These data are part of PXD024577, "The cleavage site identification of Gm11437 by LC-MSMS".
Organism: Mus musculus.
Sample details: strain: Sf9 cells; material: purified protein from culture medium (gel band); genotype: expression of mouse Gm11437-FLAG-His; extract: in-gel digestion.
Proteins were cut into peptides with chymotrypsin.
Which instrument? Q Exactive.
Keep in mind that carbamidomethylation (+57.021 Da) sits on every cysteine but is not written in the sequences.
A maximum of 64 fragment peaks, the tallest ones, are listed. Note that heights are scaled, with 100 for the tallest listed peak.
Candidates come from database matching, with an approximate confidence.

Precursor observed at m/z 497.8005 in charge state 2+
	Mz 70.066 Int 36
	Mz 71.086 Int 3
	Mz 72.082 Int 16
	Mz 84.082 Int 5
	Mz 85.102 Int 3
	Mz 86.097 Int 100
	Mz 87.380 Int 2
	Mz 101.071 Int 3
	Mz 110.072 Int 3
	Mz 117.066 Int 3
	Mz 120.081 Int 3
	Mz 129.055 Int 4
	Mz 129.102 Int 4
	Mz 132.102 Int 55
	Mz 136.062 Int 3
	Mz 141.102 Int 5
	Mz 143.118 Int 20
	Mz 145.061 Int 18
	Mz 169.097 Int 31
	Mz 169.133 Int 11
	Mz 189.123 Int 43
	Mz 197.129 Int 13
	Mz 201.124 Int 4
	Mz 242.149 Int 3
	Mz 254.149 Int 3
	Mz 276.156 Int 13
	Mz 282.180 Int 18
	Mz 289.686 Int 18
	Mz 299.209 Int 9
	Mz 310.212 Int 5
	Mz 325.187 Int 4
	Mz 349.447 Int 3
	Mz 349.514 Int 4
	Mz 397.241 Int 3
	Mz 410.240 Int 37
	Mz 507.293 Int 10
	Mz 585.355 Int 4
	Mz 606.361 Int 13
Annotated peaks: 70.066 -> immonium P; 72.082 -> immonium V; 86.097 -> immonium L/I; 101.071 -> immonium Q; 117.066 -> SG-28 internal; 132.102 -> y1; 141.102 -> a2; 145.061 -> SG internal; 169.097 -> b2; 169.133 -> PV-28 internal; 189.123 -> y2; 197.129 -> PV internal; 201.124 -> LS internal; 242.149 -> IQ internal; 276.156 -> y3; 282.180 -> b3; 310.212 -> PVL internal; 325.187 -> QPV internal; 410.240 -> b4; 507.293 -> b5; 585.355 -> y6; 606.361 -> b6
Sequence: PAIQPVLSGL - high, 99%
Mods: none
Monoisotopic mass: 993.5859 Da
Mass error: +0.6 ppm
Order not shown by the fragments: P1-A2